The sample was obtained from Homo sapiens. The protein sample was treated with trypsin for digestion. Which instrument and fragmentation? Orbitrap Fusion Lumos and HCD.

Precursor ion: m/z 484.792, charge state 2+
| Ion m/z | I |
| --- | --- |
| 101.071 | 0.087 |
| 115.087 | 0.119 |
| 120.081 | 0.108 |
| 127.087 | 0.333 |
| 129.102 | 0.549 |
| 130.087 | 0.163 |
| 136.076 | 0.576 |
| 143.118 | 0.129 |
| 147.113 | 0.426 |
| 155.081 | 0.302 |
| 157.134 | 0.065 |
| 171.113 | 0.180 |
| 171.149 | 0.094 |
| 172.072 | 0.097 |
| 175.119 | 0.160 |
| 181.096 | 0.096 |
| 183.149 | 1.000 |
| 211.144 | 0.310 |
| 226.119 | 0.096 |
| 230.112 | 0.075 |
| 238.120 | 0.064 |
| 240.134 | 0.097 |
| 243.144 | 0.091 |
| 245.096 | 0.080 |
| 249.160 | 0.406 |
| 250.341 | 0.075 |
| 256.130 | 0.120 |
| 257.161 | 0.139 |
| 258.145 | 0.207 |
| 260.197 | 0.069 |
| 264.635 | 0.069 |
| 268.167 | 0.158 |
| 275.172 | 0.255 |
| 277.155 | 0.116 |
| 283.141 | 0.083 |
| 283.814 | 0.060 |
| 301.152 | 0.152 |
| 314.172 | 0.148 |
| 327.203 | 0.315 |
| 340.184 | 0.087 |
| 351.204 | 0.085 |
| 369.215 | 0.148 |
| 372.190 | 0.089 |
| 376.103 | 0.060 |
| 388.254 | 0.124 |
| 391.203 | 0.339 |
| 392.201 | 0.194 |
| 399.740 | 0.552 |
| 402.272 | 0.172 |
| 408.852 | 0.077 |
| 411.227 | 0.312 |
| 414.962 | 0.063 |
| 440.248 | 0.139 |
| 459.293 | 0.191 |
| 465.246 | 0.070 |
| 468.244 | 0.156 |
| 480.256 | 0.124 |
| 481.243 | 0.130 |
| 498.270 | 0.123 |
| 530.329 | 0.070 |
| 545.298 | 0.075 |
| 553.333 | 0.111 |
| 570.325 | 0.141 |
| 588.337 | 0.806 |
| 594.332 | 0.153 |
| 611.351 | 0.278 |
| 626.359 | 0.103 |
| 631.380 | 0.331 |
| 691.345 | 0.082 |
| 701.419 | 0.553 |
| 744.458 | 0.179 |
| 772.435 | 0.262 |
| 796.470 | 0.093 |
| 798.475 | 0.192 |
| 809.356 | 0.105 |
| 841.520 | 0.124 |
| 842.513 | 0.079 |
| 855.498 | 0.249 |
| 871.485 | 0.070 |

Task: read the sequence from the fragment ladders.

Precursor m/z 484.792 at 2+ works out to 967.569 Da neutral mass.

y ladder (C-terminus first), start = water + proton (19.018):
y1 147.113: +128.095 = K
y2 275.172: +128.059 = Q
y3 388.254: +113.082 = L/I
y4 459.293: +71.039 = A
y5 588.337: +129.044 = E
y6 701.419: +113.082 = L/I
y7 798.475: +97.056 = P
y8 855.498: +57.023 = G
Gap from the last y ion to MH+: 113.08 = L/I

b series, N-terminal residue first, counted from a proton (1.007):
b2 171.113: +170.106 = a gap that fits A + V, or G + L/I (order open)
b3 268.167: +97.054 = P

matched_peptide = LGPIEAIQK; calculated_mass = 967.570 Da. The masses do not tell L from I, so that choice is not read from the ladders.

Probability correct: 99%
Peak assignments: Q immonium = 101.071; y1-18 = 129.102; y1-17 = 130.087; a2 = 143.118; y1 = 147.113; b2 = 171.113; y2-18 = 257.161; y2-17 = 258.145; b3 = 268.167; y2 = 275.172; internal IEA = 314.172; y3 = 388.254; y7^2 = 399.740; internal PIEA = 411.227; y4 = 459.293; y5-18 = 570.325; y5 = 588.337; y6 = 701.419; y7 = 798.475; y8 = 855.498